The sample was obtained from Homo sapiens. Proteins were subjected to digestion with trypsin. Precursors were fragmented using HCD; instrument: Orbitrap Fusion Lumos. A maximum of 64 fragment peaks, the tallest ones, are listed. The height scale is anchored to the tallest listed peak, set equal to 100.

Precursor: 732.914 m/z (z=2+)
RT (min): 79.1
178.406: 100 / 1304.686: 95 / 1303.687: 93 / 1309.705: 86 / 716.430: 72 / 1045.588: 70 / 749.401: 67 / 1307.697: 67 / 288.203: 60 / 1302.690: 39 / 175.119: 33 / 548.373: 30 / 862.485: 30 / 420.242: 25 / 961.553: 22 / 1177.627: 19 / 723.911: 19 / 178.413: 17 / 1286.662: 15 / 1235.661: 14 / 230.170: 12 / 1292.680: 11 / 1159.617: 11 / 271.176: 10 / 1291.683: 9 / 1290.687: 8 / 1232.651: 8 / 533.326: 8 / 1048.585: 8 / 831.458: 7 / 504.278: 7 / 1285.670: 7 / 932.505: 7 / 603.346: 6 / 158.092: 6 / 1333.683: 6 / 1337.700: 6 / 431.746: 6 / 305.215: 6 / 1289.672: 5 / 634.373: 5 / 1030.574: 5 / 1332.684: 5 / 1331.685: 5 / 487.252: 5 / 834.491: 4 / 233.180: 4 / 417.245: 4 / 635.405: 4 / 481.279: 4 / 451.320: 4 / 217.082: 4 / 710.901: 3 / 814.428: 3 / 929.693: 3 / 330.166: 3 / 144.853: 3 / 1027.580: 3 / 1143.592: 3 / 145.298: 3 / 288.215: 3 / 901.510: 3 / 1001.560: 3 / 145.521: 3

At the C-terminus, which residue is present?
R, that is, arginine.

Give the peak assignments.
158.092 y1-NH3, 175.119 y1, 217.082 internal TD, 271.176 y2-NH3, 288.203 y2, 305.215 intact tag, 330.166 internal LTD, 417.245 y3, 420.242 b1, 487.252 y4-NH3, 504.278 y4, 533.326 b2, 603.346 y5, 634.373 b3, 716.430 y6, 723.911 prec-H2O(2+), 749.401 b4, 814.428 y7-NH3, 831.458 y7, 834.491 a5, 862.485 b5, 932.505 y8, 961.553 b6, 1027.580 y9-H2O, 1030.574 b7-H2O, 1045.588 y9, 1048.585 b7, 1159.617 b8-H2O, 1177.627 b8

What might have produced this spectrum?
(+304.21)-DLTDIVSELR [99%]

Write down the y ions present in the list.
y1, y2, y3, y4, y5, y6, y7, y8 and y9.

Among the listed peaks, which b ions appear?
b1, b2, b3, b4, b5, b6, b7 and b8.

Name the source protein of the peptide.
Alpha-ketoglutarate-dependent dioxygenase FTO (FTO, Q9C0B1), residues 488 to 497.

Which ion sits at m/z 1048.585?
m/z 1048.585 represents b7, namely the first 7 residues (DLTDIVS), charge 1+.